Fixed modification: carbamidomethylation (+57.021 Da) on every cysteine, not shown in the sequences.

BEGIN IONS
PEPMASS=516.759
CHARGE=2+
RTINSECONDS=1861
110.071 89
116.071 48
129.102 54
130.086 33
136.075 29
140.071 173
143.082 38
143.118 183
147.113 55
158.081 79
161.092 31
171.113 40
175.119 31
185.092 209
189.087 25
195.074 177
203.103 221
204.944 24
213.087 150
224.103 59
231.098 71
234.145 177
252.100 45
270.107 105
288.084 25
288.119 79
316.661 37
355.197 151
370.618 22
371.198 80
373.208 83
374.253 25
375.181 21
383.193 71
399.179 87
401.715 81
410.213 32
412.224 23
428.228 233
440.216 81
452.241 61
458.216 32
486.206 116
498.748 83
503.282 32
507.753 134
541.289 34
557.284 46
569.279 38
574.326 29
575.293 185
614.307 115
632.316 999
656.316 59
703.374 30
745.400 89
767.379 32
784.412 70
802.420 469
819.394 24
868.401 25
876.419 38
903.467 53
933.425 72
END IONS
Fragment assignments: 147.113 -> y1 +K | 234.145 -> y2 +S | 428.228 -> y4 +GH | 575.293 -> y5 +F | 632.316 -> y6 +G | 316.661 -> y6^2 | 745.400 -> y7 +L | 802.420 -> y8 +G | 401.715 -> y8^2 | 903.467 -> y9 +T | 452.241 -> y9^2 | 231.098 -> b2 +ET | 288.119 -> b3 +G | 129.102 -> y1-H2O | 130.086 -> y1-NH3 | 410.213 -> y4-H2O | 557.284 -> y5-H2O | 614.307 -> y6-H2O | 784.412 -> y8-H2O | 213.087 -> b2-H2O | 270.107 -> b3-H2O | 383.193 -> b4-H2O | 440.216 -> b5-H2O | 868.401 -> b9-H2O | 203.103 -> a2 | 507.753 -> precursor-H2O^2 | 143.118 -> int GL-CO | 171.113 -> int GL | 399.179 -> int GFGH | 110.071 -> immonium H
Ranked matches:
#1 ETGLGFGHSK, 99%
Chemical formula: C45H69N13O15
Calculated mass: 1031.5036 Da
Backbone bonds with an ion: 8 of 9
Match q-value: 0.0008
Protein match: Vitellogenin domain-containing protein (RvY_01091-1, A0A1D1UL60)
Species: Ramazzottius varieornatus
Measured neutral mass: 1031.503 Da
Peptide ends: one end was not made by the enzyme
Order taken from the database: G7-H8

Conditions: Species listed for the study: Ramazzottius varieornatus and Hypsibius exemplaris. Cleavage enzyme: trypsin. The peptide ions were fragmented by HCD; the mass spectrometer was Orbitrap Exploris 480.